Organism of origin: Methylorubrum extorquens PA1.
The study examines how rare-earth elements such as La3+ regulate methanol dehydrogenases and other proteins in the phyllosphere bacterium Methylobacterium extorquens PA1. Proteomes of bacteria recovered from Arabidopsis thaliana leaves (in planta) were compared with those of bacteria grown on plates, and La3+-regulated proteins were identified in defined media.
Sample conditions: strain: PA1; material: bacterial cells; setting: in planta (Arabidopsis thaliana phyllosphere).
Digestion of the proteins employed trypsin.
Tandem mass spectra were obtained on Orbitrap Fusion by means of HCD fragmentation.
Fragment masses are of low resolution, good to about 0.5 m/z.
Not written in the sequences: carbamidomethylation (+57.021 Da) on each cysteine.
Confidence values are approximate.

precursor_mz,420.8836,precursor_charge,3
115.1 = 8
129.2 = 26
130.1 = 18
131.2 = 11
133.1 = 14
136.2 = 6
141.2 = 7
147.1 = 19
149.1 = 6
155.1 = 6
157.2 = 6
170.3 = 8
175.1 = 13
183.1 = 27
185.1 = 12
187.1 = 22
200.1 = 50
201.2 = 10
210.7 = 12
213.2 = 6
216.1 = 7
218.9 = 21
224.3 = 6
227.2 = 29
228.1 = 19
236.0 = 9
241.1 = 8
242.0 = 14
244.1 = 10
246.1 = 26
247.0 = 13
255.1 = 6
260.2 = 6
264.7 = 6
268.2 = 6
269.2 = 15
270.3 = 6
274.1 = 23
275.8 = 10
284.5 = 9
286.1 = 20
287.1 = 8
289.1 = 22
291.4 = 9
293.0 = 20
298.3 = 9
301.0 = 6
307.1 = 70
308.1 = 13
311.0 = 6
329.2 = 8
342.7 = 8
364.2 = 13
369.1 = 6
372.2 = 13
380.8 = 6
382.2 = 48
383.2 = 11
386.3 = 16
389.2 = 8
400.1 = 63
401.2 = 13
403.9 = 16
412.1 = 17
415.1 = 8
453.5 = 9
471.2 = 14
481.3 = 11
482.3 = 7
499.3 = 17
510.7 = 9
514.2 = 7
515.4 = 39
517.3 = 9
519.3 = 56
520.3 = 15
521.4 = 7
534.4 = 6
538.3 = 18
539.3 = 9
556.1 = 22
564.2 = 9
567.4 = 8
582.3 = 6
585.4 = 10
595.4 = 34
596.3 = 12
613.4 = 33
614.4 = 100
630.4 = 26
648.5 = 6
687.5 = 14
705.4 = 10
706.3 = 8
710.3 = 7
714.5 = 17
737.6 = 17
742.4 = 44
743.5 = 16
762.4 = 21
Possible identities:
1. ERNVGGEVLCK (very strong, 99%)
Mods: only the fixed ones
Share of listed intensity explained: 27%
Bonds covered: 7 of 10
Measured neutral mass: 1259.629 Da
Peak assignments:
147.1: y1
519.3: y4
260.2: y4^2
705.4: y6
762.4: y7
286.1: b2
400.1: b3
499.3: b4
613.4: b6
742.4: b7
289.1: y2-H2O
268.2: b2-H2O
481.3: b4-H2O
307.1: y2 or b6^2
401.2: b3+i
520.3: y4+i
743.5: b7+i